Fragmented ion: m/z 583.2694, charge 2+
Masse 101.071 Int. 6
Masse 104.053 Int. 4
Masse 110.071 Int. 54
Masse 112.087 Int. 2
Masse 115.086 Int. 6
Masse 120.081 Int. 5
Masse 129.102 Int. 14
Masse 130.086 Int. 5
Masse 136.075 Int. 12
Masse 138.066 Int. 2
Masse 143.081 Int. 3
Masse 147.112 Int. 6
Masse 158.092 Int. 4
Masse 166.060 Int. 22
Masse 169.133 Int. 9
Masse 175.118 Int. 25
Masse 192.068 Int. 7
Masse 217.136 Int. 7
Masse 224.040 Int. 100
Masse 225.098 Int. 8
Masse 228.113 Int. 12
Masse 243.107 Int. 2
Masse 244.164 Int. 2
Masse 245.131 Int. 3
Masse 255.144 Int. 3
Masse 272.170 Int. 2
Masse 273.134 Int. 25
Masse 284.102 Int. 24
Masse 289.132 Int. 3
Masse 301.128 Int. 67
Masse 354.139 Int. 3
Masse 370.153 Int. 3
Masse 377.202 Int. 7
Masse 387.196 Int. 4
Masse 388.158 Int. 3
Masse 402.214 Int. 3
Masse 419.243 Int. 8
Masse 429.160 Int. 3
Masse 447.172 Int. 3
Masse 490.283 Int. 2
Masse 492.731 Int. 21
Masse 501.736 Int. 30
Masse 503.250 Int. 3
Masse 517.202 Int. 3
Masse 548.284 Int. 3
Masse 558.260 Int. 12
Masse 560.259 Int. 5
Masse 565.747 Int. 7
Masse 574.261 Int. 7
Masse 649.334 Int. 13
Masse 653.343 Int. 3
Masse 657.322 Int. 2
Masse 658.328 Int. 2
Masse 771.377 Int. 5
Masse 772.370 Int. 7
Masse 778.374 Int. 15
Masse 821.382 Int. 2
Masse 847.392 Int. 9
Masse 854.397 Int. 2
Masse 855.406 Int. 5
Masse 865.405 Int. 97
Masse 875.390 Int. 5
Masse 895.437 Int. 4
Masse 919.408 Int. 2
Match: YHSETELMR
Certainty: 99%
Runners-up: none found
Error: +0.8 ppm
Matched intensity: 58%
Bonds covered: 7 of 8
Annotation:
y(1): 175.118
y(3): 419.243
y(4): 548.284
y(5): 649.334
y(6): 778.374
y(7): 865.405
y(8)^2+: 501.736
b(2): 301.128
b(3): 388.158
b(4): 517.202
y(1)-NH3: 158.092
y(2)-NH3: 289.132
y(3)-NH3: 402.214
y(7)-H2O: 847.392
y(8)-H2O^2+: 492.731
b(3)-H2O: 370.153
a(2): 273.134
precursor-H2O^2+: 574.261
internal LM-CO: 217.136
internal HS: 225.098
internal LM: 245.131
internal HSE: 354.139
internal SETE: 447.172
Imm-M: 104.053
Imm-H: 110.071
Imm-R-NH3: 112.087
Imm-Y: 136.075

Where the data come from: The sample was digested using trypsin. The mass spectrometer was Q Exactive HF.